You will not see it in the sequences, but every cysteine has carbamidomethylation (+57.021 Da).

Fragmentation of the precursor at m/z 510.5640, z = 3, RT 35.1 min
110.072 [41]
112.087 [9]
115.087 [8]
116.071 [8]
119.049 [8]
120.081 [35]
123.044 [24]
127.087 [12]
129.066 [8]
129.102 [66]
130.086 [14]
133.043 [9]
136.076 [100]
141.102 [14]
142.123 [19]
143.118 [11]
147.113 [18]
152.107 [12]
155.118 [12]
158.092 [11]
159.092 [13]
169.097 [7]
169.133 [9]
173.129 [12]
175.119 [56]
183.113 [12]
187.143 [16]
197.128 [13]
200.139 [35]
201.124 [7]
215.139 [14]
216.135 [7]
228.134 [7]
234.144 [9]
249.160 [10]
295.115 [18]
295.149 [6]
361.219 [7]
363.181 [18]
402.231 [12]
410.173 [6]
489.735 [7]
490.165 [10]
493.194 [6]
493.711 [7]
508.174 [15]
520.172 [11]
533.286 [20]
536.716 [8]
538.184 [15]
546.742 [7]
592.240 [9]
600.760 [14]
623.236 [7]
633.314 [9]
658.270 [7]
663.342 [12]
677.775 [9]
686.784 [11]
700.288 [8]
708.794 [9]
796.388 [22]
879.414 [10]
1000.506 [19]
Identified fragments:
129.102	y1-H2O+
147.113	y1+
187.143	a2+
538.184	y5-NH3+
215.139	b2+
130.086	y1-NH3+
600.760	y10++
197.128	b2-H2O+
402.231	y4+
133.043	C(cam) immonium
112.087	R-NH3 immonium
592.240	y10-NH3++
708.794	y12++
234.144	y2+
700.288	y12-NH3++
216.135	y2-H2O+
658.270	y11++
Assignment: LTDCVVMRDPASK + a calcium ion in place of two protons (+37.947 Da) (site open)
Confidence in the match: probable, 90%
Neutral mass: 1528.670 Da

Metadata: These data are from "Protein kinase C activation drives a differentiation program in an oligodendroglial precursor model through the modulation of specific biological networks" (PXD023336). Sample from Homo sapiens. The sample: strain: MO3.13 oligodendroglial cell line; material: cells; treatment: untreated control; medium: DMEM high glucose with 10% FBS. The protease here was trypsin. For these measurements the instrument was Q Exactive and fragmentation was done by HCD.